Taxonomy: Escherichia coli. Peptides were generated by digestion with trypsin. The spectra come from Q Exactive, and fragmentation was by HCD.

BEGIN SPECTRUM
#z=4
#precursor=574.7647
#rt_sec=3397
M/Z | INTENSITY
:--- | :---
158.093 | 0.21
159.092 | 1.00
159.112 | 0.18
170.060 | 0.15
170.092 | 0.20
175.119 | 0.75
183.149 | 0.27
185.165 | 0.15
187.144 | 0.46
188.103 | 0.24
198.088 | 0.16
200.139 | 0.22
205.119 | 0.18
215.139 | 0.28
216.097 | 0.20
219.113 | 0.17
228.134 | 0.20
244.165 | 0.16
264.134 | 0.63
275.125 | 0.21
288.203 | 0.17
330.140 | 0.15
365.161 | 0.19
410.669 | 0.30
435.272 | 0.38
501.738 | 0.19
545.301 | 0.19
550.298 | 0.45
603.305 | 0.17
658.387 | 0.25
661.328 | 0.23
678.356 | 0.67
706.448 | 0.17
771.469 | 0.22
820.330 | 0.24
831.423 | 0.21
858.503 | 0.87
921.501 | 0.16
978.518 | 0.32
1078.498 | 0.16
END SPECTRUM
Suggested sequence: HHTHFC(cam)PLEGESWQDFLR (good, 90%)
Modified residues: carbamidomethylation on C6
Molecular formula: C103H142N30O29S
Monoisotopic mass: 2295.0280 Da
Precursor mass error: +0.7 ppm
Explained intensity: 39%
Cleavages seen: 7 of 17
Protein match: Tetracycline repressor protein (tetR, F2WK53)
Neutral mass: 2295.030 Da
Stretches of unproven order: T3-C6, P7-W13
What each peak is: imm W = 159.092, y1 = 175.119, y5 = 678.356, y4 = 550.298, y3 = 435.272, b6^2 = 410.669, b6 = 820.330, y5-17 = 661.328, b2 = 275.125, y1-17 = 158.093, y2 = 288.203